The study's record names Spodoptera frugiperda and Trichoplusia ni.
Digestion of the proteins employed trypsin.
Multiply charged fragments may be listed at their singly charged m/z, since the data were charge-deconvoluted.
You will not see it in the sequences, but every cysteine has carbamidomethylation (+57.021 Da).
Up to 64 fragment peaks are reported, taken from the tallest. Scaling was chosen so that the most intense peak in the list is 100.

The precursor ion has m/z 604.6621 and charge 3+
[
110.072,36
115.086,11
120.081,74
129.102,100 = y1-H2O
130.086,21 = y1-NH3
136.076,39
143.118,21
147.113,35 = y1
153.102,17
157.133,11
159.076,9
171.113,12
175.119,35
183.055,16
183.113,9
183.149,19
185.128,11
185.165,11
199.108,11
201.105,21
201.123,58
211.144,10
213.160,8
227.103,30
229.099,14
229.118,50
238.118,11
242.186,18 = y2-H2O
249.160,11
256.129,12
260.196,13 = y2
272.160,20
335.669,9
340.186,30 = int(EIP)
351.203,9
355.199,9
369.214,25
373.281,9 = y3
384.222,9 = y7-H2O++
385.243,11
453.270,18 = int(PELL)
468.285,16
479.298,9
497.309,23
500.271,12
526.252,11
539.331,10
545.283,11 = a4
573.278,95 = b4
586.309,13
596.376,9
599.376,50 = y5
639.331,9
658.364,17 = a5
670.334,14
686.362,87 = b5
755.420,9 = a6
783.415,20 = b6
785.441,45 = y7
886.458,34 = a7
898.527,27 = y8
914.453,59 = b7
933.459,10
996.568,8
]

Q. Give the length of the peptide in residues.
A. Residue count: 15.

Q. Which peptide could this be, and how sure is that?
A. TRWEIPMLGEPELLK
Probability: 99%

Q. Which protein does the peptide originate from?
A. Bifunctional glutamate/proline--tRNA ligase (LOC118275379, A0A9R0DQN4, Spodoptera frugiperda), residues 653 to 667 (shared; other genes: 1).

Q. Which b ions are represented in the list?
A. b4, b5, b6 and b7.

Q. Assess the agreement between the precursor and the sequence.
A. A theoretical m/z of 604.6623 puts the error at -0.4 ppm.